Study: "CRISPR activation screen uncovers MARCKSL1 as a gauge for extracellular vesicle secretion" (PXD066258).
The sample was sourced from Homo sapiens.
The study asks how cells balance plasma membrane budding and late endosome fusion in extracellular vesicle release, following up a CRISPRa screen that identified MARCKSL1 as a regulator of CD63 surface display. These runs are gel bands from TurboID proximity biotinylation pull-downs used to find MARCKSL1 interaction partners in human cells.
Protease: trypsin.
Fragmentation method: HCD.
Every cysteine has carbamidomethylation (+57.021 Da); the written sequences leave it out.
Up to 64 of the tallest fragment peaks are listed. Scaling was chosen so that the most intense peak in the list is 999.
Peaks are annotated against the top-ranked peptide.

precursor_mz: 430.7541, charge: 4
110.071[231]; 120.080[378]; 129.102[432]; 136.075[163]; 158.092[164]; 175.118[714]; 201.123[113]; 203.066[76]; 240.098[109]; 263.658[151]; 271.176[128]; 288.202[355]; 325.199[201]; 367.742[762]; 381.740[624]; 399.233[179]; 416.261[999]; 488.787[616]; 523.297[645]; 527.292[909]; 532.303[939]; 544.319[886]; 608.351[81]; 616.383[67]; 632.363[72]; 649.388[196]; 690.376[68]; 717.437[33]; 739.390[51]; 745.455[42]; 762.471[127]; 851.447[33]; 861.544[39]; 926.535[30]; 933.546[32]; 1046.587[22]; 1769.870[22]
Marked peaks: 110.071 is Imm-H, 158.092 is y1-NH3, 175.118 is y1, 201.123 is internal-SL, 203.066 is internal-DS, 271.176 is y2-NH3, 288.202 is y2, 325.199 is b5 2+, 381.740 is b6 2+, 399.233 is y3-NH3, 416.261 is y3, 488.787 is b8 2+, 523.297 is b9-H2O 2+, 527.292 is y4-NH3, 532.303 is b9 2+, 544.319 is y4, 632.363 is b5-NH3, 649.388 is b5, 762.471 is b6, 861.544 is b7
Assignment: KRLNHLVDSLQQLR (prob. 99%)
Mods: none
Calculated monoisotopic mass: 1718.9904 Da
Intensity explained: 77%
From protein: Nuclear pore complex protein Nup214 (NUP214, P35658)
Residues: 873-886
Observed mass: 1718.987 Da